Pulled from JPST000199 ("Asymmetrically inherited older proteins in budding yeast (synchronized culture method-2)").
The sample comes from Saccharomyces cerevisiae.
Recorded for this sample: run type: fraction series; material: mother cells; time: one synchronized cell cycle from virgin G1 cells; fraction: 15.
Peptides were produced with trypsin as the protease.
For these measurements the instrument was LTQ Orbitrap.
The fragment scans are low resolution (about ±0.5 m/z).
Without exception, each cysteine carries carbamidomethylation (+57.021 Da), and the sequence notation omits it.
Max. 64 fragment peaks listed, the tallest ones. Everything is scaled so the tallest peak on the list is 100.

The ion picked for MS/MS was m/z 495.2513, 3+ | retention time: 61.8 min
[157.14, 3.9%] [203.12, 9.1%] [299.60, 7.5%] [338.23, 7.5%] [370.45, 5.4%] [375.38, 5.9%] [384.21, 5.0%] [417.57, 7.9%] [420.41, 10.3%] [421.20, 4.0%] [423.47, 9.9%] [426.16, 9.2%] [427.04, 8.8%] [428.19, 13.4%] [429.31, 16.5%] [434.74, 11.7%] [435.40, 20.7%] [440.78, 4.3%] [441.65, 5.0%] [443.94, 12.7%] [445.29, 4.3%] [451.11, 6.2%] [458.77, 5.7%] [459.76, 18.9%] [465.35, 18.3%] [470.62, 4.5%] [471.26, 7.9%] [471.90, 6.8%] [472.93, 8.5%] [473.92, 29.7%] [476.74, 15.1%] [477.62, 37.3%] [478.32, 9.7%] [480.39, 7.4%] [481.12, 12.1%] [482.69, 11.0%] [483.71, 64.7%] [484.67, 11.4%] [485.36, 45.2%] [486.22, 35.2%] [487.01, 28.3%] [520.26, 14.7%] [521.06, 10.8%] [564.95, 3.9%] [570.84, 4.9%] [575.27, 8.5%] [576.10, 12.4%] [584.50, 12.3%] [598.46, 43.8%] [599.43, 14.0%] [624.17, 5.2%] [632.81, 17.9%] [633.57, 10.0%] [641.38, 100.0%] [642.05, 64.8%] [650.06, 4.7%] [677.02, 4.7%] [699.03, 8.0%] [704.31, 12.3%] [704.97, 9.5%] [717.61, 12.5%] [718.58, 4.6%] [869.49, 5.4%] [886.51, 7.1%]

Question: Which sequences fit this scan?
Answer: SDNQNHALIFYR[+6.0201]
ID confidence: 0.99
Other contenders: -

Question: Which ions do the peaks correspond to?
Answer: [(717.61, "y_5"), (520.26, "y_8^2+"), (584.50, "y_9^2+"), (641.38, "y_10^2+"), (699.03, "y_11^2+"), (203.12, "b_2"), (445.29, "b_4"), (384.21, "b_7^2+"), (440.78, "b_8^2+"), (570.84, "b_10^2+"), (428.19, "b_4-NH3 or y_10^3+"), (718.58, "y_5 isotope")]

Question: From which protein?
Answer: 1,3-beta-glucan synthase component FKS1 (FKS1, P38631), residues 1083 to 1094; it is shared, with other genes numbering 1.

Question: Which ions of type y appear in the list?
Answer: y5, y8, y9, y10 and y11.